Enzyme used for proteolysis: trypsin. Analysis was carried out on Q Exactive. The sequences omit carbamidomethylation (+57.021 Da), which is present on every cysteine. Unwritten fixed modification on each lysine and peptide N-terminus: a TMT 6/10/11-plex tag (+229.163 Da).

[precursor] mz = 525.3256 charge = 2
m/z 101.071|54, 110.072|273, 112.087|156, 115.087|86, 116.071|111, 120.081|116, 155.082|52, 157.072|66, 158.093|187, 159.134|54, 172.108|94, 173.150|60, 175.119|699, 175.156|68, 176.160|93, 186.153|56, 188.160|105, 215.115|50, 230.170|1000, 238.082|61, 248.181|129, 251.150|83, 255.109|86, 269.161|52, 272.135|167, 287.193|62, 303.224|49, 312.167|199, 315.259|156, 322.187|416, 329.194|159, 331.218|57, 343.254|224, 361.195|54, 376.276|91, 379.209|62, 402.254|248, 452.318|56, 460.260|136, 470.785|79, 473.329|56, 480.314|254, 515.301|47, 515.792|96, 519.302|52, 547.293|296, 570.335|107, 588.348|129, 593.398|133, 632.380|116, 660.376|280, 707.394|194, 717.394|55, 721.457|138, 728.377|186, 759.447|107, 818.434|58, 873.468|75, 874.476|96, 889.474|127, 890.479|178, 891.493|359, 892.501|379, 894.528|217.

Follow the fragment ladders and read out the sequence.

The precursor sits at m/z 525.3256 with charge 2+, so the neutral mass is 1048.637 Da.

y ladder from the C-terminus, baseline water + proton = 19.018:
y1 175.119: +156.101 = R
y3 329.194: +154.075 = possibly G + P (order not shown)
y5 570.335: +241.141 = possibly L/I + Q (order not shown)
y6 707.394: +137.059 = H
MH+ minus the last y ion: 342.25 = L/I with the terminal +229.16

Stepping through the b ions from the N-terminus, beginning from a proton (1.007):
b1 343.254: +342.247 = L/I with the terminal +229.16
b2 480.314: +137.060 = H
b3 593.398: +113.084 = L/I
b4 721.457: +128.059 = Q
How far from the last b ion to MH+ minus water? 310.18 = a stretch that the mass alone does not identify

Together the steps give LHLQ<154.075>R, with each open stretch written as its mass. Any L could be I.

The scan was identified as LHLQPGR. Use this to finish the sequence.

The gap of 154.075 is PG, calculated 154.074.
Whole peptide: calculated 1048.634 Da, measured 1048.637.

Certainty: 0.95
Interpreted peaks: 175.119 -> y1+; 329.194 -> y3+; 570.335 -> y5+; 707.394 -> y6+; 343.254 -> b1+; 480.314 -> b2+; 593.398 -> b3+; 721.457 -> b4+; 158.093 -> y1-NH3+; 215.115 -> y2-NH3+; 312.167 -> y3-NH3+; 315.259 -> a1+; 452.318 -> a2+; 379.209 -> int. HLQ; 101.071 -> Imm-Q; 110.072 -> Imm-H; 112.087 -> Imm-R-NH3; 230.170 -> intact tag